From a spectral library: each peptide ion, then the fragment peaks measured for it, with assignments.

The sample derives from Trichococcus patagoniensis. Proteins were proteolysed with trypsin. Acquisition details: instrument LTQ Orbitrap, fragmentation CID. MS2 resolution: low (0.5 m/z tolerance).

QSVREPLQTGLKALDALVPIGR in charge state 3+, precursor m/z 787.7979
1210.44[44] "b11+ 13C"
1209.42[87] "b11+"
1192.39[37]
1152.44[18] "y11+"
1096.26[18] "b10+"
1088.43[59]
1059.11[18]
1025.55[38] "y10+ 13C"
1024.48[89] "y10+"
974.60[20]
960.66[99] "b18++"
954.50[26] "y9+ 13C"
953.38[57] "y9+"
952.40[37]
951.60[54]
946.82[21]
942.82[24]
938.37[40] "b8+"
921.22[21]
917.80[40]
910.98[44] "b17++"
904.12[17]
901.85[21] "b17-H2O++"
897.08[24]
896.09[44]
881.46[17] "y17++"
861.61[46]
860.70[39]
848.01[24]
847.19[29]
846.22[17]
845.46[21] "b16-H2O++"
842.81[25]
841.51[24] "y8+ 13C"
840.42[62] "y8+"
819.57[36]
818.88[77] "b15++"
810.61[48]
809.82[38]
776.62[33] "y15++"
775.75[30]
761.67[78] "b14++"
760.76[26]
752.47[54]
726.45[29] "y7+ 13C"
725.32[100] "y7+"
711.28[18]
705.02[79] "b13++"
696.52[40]
695.87[49]
687.80[26]
660.48[18] "b12-H2O++"
656.51[27]
654.23[30] "y6+"
639.89[20]
600.48[17]
596.34[17] "b11-H2O++"
576.92[22] "y11++"
548.93[17] "b10++"
541.45[39] "y5+"
540.79[22]
539.74[21]
531.36[20]
442.33[71] "y4+"
Conf.: near certain, 99%

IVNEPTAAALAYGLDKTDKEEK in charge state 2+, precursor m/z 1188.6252
1921.90[39] "y18+ 13C"
1920.83[57] "y18+"
1844.85[26] "b18+ 13C"
1843.68[62] "b18+"
1823.79[12] "y17+"
1722.65[12] "y16+"
1652.64[18] "y15+ 13C"
1651.73[43] "y15+"
1627.68[11] "b16+"
1581.94[19]
1580.69[65] "y14+"
1562.63[12] "y14-H2O+"
1510.56[25] "y13+ 13C"
1509.56[51] "y13+"
1500.14[25]
1499.04[15]
1397.60[22] "y12+ 13C"
1396.58[72] "y12+"
1384.24[13]
1378.42[23]
1326.53[40] "y11+ 13C"
1325.36[71] "y11+"
1214.29[13]
1197.32[13]
1179.52[25] "parent-H2O++"
1171.71[14]
1171.03[43]
1170.41[34]
1166.65[14]
1163.50[22] "y10+ 13C"
1162.44[70] "y10+"
1161.41[13]
1144.43[18] "y10-H2O+"
1132.42[21] "y21++"
1124.57[90]
1115.95[61]
1115.33[58] "b21++"
1106.68[16]
1105.56[13] "y9+"
1083.19[29]
1082.48[57] "y20++"
1073.66[25]
1052.02[16]
1051.11[100] "b20++"
1042.20[25]
1034.24[14]
1025.37[22] "y19++"
1016.48[34]
992.34[28] "y8+"
980.45[20] "b10+"
963.09[16]
961.55[79]
960.93[76] "y18++"
952.11[37]
878.20[12] "y7+ 13C"
877.36[59] "y7+"
867.20[15] "b9+"
859.42[16]
850.23[11] "b9-NH3+"
796.22[10] "b8+"
751.18[12]
749.24[22] "y6+"
731.16[12] "y6-H2O+"
533.27[23] "y4+"
Conf.: near certain, 99%